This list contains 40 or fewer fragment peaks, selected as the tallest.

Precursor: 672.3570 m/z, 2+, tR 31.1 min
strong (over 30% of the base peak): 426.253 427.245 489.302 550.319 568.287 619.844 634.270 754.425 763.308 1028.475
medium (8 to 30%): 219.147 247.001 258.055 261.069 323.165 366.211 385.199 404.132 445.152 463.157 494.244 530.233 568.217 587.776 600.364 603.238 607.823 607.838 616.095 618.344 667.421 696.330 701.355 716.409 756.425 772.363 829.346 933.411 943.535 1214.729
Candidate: (cam)-SC(cam)GTLTLKPPGR (confidence 0.35)
Observed mass: 1342.699 Da
Identified fragments: 426.253 = y4; 667.421 = y6; 463.157 = b4; 445.152 = b4-H2O; 772.363 = b7-H2O

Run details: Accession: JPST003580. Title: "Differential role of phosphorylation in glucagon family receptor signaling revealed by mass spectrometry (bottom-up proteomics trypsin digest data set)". The sample is from Homo sapiens. The sample: strain: FreeStyle 293-F; material: cells; treatment: vehicle (DMSO); time: 10 min. Digest: trypsin.